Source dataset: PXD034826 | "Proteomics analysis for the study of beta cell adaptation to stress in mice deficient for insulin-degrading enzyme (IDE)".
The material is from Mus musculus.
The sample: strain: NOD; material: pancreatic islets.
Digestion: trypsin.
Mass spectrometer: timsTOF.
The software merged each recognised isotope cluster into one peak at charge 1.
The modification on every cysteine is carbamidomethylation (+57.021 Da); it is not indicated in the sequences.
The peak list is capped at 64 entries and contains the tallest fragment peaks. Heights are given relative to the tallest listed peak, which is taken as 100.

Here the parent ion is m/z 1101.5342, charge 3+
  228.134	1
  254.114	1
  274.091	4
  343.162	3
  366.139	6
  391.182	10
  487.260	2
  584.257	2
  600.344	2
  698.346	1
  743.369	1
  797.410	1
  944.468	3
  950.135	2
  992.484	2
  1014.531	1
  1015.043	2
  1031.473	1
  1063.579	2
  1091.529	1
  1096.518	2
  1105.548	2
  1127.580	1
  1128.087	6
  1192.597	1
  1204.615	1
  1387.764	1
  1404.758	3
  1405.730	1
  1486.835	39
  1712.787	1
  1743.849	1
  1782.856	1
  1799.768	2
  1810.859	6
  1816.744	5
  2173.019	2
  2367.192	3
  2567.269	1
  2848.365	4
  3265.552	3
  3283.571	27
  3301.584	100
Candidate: IPEDEIWQPEPESLDVPARPITSTFLER, carrying a calcium ion in place of two protons (+37.947 Da) at an undetermined site
Estimated probability: 40%
Identified fragments:
  228.134	1 [?]
  254.114	1 [?]
  274.091	4 [?]
  343.162	3 [?]
  366.139	6 [?]
  391.182	10 [?]
  487.260	2 [?]
  584.257	2 [b5]
  600.344	2 [?]
  698.346	1 [?]
  743.369	1 [?]
  797.410	1 [?]
  944.468	3 [?]
  950.135	2 [?]
  992.484	2 [?]
  1014.531	1 [y18(2+)]
  1015.043	2 [?]
  1031.473	1 [?]
  1063.579	2 [y9]
  1091.529	1 [?]
  1096.518	2 [?]
  1105.548	2 [?]
  1127.580	1 [?]
  1128.087	6 [?]
  1192.597	1 [?]
  1204.615	1 [?]
  1387.764	1 [y12]
  1404.758	3 [?]
  1405.730	1 [?]
  1486.835	39 [y13]
  1712.787	1 [?]
  1743.849	1 [?]
  1782.856	1 [?]
  1799.768	2 [b15-NH3]
  1810.859	6 [?]
  1816.744	5 [b15]
  2173.019	2 [?]
  2367.192	3 [?]
  2567.269	1 [?]
  2848.365	4 [y24]
  3265.552	3 [?]
  3283.571	27 [?]
  3301.584	100 [?]